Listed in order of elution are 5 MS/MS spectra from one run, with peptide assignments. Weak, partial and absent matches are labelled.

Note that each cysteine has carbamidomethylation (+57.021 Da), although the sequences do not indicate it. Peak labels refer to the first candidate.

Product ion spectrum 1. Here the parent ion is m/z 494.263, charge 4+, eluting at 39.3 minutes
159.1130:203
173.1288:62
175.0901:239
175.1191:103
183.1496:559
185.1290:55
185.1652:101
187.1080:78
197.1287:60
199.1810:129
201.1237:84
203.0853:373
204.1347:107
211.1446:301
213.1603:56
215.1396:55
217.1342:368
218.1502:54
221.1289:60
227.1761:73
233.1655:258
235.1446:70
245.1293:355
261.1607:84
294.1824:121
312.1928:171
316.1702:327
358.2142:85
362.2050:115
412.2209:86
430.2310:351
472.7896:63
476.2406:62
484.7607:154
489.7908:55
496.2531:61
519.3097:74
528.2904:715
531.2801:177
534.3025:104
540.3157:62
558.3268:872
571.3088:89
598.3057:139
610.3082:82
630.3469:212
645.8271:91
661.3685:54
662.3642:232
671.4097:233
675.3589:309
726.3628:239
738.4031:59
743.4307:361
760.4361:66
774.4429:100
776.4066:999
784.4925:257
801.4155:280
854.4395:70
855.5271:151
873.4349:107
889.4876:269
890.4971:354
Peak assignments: no ion series assigned
Leading candidate: not identified

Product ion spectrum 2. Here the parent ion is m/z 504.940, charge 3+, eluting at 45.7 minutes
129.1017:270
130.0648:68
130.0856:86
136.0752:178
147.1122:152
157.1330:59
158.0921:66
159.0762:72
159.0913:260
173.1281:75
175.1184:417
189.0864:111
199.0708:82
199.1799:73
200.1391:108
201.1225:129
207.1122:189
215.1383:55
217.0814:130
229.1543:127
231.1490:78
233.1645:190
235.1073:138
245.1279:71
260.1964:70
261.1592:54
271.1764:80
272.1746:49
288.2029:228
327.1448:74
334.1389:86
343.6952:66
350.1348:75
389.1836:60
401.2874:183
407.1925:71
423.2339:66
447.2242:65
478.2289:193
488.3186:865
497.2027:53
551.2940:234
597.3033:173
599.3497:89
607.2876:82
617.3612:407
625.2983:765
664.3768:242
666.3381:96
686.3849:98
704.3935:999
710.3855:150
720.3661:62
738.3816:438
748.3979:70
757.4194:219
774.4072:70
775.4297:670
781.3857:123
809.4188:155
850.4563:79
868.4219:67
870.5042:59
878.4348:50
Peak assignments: no ion series assigned
Leading candidate: unknown

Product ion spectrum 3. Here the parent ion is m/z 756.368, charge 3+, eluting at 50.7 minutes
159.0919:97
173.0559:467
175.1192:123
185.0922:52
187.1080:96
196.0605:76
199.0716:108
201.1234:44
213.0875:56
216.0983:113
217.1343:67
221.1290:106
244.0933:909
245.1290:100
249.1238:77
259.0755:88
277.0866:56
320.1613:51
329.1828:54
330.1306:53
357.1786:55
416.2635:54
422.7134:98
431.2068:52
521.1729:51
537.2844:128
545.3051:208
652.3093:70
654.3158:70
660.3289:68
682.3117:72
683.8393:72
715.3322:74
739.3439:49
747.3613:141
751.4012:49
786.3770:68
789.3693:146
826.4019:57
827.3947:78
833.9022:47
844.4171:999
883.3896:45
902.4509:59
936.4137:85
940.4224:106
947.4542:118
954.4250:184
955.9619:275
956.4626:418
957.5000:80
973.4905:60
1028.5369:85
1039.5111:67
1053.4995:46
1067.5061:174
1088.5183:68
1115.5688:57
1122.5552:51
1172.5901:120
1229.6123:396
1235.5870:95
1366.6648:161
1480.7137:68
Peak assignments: no ion series assigned
Leading candidate: no peptide assigned

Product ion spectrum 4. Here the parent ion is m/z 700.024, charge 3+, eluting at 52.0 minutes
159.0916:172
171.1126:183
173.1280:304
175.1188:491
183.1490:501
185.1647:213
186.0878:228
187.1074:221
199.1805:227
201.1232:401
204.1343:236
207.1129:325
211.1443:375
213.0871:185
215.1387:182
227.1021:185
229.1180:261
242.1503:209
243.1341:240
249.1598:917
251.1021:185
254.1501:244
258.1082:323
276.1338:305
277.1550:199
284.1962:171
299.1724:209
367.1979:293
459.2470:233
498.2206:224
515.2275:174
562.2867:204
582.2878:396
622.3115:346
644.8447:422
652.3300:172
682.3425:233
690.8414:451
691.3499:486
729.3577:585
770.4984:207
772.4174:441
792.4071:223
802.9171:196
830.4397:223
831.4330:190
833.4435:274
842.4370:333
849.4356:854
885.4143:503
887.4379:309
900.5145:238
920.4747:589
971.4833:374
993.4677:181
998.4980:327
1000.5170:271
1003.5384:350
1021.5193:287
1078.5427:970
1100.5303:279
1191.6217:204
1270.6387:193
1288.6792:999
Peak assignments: 175.1188 y1 +R, 459.2470 y3 +HF, 622.3115 y4 +Y, 792.4071 y6 +GI, 849.4356 y7 +G, 920.4747 y8 +A, 1021.5193 y9 +T, 1078.5427 y10 +G, 1191.6217 y11 +L, 1288.6792 y12 +P, 644.8447 y12^2, 277.1550 b2 +YL, 249.1598 a2, 186.0878 AGG internal, 299.1724 AGGI internal
Leading candidate: YLQEFQPLGTAGGIYHFR picked at isotope +1
Conf.: confident, 98%
Not ruled out: none
Mods: none | Molecular formula: C99H141N25O26 | Stretches of unproven order: Y1-L2, Q3-Q6, G13-I14, H16-F17

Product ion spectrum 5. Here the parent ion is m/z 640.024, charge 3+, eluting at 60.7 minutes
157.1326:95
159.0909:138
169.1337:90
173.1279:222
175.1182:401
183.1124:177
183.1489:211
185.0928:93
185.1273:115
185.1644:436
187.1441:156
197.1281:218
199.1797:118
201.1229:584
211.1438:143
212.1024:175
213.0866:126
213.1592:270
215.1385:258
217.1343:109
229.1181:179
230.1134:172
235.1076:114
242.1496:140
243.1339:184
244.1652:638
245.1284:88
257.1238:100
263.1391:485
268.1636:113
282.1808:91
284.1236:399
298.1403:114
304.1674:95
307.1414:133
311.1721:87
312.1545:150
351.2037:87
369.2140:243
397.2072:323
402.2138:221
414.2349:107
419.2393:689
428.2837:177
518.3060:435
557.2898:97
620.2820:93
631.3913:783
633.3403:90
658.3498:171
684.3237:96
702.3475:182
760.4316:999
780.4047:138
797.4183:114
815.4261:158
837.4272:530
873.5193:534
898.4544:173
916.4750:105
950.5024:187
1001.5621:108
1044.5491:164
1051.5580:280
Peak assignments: 175.1182 y1 +R, 419.2393 y3 +PF, 518.3060 y4 +V, 631.3913 y5 +I, 760.4316 y6 +E, 873.5193 y7 +L, 213.1592 b2 +VL, 702.3475 b7, 815.4261 b8 +L, 916.4750 b9 +T, 402.2138 y3-NH3, 797.4183 b8-H2O, 185.1644 a2, 268.1636 PGL internal, 369.2140 PGLT internal
Leading candidate: VLTM(ox)SPGLTQLEIVPFR picked at isotope +1
Conf.: fairly confident, 85%
Not ruled out: VLTMSP(ox)GLTQLEIVPFR picked at isotope +1 (doubtful, 15%)
Mods: oxidation on M4 | Molecular formula: C87H145N21O25S | Stretches of unproven order: V1-L2, T3-G7, P15-F16

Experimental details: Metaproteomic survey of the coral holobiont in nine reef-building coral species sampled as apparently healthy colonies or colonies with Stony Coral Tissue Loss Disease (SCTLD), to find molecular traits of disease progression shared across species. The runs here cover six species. Conditions of this sample: organism: Meandrina meandrites; material: coral nubbin (tissue with skeleton). The proteins were cleaved with trypsin. The experiment used Orbitrap Fusion Lumos as its mass spectrometer.